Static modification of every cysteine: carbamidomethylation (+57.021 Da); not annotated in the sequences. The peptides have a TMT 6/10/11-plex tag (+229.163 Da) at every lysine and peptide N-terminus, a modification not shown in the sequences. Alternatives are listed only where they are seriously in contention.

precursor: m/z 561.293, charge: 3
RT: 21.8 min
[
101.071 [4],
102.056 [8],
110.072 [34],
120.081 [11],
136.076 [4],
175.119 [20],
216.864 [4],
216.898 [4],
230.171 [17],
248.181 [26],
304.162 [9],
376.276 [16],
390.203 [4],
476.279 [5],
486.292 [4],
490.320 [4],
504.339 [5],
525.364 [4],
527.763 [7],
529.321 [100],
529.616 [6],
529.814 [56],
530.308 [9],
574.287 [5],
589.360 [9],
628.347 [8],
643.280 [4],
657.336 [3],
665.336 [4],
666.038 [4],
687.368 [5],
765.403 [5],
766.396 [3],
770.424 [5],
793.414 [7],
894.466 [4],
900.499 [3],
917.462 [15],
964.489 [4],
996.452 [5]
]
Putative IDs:
- CPSITEHVPQER, near certain
Matched intensity: 31%
Cleavages seen: 7 of 11
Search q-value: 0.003
From protein: Terpene cyclase/mutase family member (Lss, A6JKC8)
Measured neutral mass: 1680.857 Da
What each peak is:
[
101.071 [4] = imm(Q),
102.056 [8] = imm(E),
110.072 [34] = imm(H),
120.081 [11] = ?,
136.076 [4] = ?,
175.119 [20] = y1,
216.864 [4] = ?,
216.898 [4] = ?,
230.171 [17] = cleaved tag,
248.181 [26] = ?,
304.162 [9] = y2,
376.276 [16] = ?,
390.203 [4] = b1,
476.279 [5] = ?,
486.292 [4] = ?,
490.320 [4] = ?,
504.339 [5] = ?,
525.364 [4] = ?,
527.763 [7] = b7 2+,
529.321 [100] = ?,
529.616 [6] = ?,
529.814 [56] = ?,
530.308 [9] = ?,
574.287 [5] = b3,
589.360 [9] = ?,
628.347 [8] = y5,
643.280 [4] = ?,
657.336 [3] = ?,
665.336 [4] = ?,
666.038 [4] = ?,
687.368 [5] = b4,
765.403 [5] = y6,
766.396 [3] = ?,
770.424 [5] = ?,
793.414 [7] = ?,
894.466 [4] = ?,
900.499 [3] = ?,
917.462 [15] = b6,
964.489 [4] = ?,
996.452 [5] = ?
]

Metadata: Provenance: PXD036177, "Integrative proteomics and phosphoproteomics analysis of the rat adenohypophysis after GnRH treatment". Organism of origin: Rattus norvegicus. Digestion of the proteins employed trypsin. The measurements used Q Exactive HF as the mass spectrometer and HCD for fragmentation.